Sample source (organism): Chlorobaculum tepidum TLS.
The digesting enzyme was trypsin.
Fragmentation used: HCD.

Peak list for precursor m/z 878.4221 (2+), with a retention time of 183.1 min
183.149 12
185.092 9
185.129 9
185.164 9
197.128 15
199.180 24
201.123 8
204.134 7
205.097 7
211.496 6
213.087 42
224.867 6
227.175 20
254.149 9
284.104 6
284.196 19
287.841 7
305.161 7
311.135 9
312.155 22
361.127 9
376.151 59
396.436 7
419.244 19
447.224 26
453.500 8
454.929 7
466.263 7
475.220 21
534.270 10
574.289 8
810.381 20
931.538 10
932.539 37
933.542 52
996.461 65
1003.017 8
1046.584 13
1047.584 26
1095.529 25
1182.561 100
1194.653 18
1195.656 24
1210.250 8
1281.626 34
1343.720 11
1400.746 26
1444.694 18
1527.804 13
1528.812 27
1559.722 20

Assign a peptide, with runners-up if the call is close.
- VPDYVSVWFEDMIR (0.99)

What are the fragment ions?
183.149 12 ?
185.092 9 ?
185.129 9 ?
185.164 9 ?
197.128 15 b2
199.180 24 ?
201.123 8 ?
204.134 7 ?
205.097 7 ?
211.496 6 ?
213.087 42 ?
224.867 6 ?
227.175 20 ?
254.149 9 ?
284.104 6 ?
284.196 19 ?
287.841 7 ?
305.161 7 ?
311.135 9 ?
312.155 22 b3
361.127 9 ?
376.151 59 internal PDY
396.436 7 ?
419.244 19 y3
447.224 26 a4
453.500 8 ?
454.929 7 ?
466.263 7 ?
475.220 21 b4
534.270 10 y4
574.289 8 b5
810.381 20 y6
931.538 10 ?
932.539 37 ?
933.542 52 ?
996.461 65 y7
1003.017 8 ?
1046.584 13 ?
1047.584 26 ?
1095.529 25 y8
1182.561 100 y9
1194.653 18 ?
1195.656 24 ?
1210.250 8 ?
1281.626 34 y10
1343.720 11 ?
1400.746 26 ?
1444.694 18 y11
1527.804 13 ?
1528.812 27 ?
1559.722 20 y12

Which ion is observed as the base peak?
m/z 1182.561, ion y9, the last 9 residues (SVWFEDMIR), charge 1+.

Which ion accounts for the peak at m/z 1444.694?
The ion y11 accounts for m/z 1444.694: the last 11 residues (YVSVWFEDMIR), charge 1+.

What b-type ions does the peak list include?
b2, b3, b4 and b5.

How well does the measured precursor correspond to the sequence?
The computed m/z is 878.4242; the error is therefore -2.4 ppm.